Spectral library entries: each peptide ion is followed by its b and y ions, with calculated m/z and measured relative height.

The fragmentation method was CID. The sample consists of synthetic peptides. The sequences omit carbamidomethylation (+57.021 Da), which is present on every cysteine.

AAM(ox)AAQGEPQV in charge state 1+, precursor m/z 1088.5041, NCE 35
343.198 = 3 y3+
361.154 = 2 b4+
432.191 = 5 b5+
472.240 = 3 y4+
529.262 = 2 y5+
560.250 = 9 b6+
617.271 = 4 b7+
657.320 = 7 y6+
728.357 = 31 y7+
746.314 = 100 b8+
799.394 = 2 y8+
843.367 = 1 b9+
946.430 = 3 y9+
971.425 = 11 b10+

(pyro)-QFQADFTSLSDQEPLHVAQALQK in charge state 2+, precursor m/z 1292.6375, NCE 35
387.166 = 23 b3+
388.255 = 7 y3+
458.203 = 16 b4+
459.293 = 10 y4+
573.230 = 55 b5+
587.351 = 6 y5+
617.351 = 1 y11++
658.388 = 28 y6+
681.380 = 1 y12++
720.299 = 38 b6+
738.894 = 2 y13++
757.457 = 15 y7+
782.410 = 3 y14++
821.346 = 27 b7+
838.952 = 3 y15++
882.468 = 11 y16++
894.516 = 24 y8+
908.378 = 3 b8+
932.992 = 12 y17++
963.947 = 1 b17++
999.466 = 1 b18++
1006.526 = 62 y18++
1007.600 = 15 y9+
1021.463 = 1 b9+
1064.039 = 15 y19++
1099.558 = 18 y20++
1104.652 = 100 y10+
1108.495 = 5 b10+
1155.556 = 5 b21++
1163.587 = 2 y21++
1219.585 = 2 b22++
1223.521 = 1 b11+
1233.695 = 20 y11+
1237.122 = 1 y22++
1361.754 = 29 y12+
1476.781 = 20 y13+
1480.623 = 12 b13+
1563.812 = 55 y14+
1676.897 = 13 y15+
1763.929 = 18 y16+
1827.818 = 11 b16+
1864.976 = 9 y17+
1926.887 = 14 b17+
1997.924 = 8 b18+

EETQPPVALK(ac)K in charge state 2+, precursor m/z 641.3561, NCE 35
259.092 = 2 b2+
317.218 = 3 y2+
360.140 = 1 b3+
397.760 = 8 y7++
430.302 = 3 y3+
488.199 = 9 b4+
501.340 = 14 y4+
512.313 = 6 y9++
697.461 = 6 y6+
781.373 = 3 b7+
794.513 = 100 y7+
922.572 = 3 y8+
965.494 = 1 b9+
1023.620 = 3 y9+
1135.599 = 3 b10+

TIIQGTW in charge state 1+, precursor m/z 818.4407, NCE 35
306.145 = 4 y2+
328.223 = 7 b3+
363.166 = 3 y3+
456.282 = 39 b4+
491.225 = 56 y4+
513.303 = 16 b5+
604.309 = 85 y5+
614.351 = 100 b6+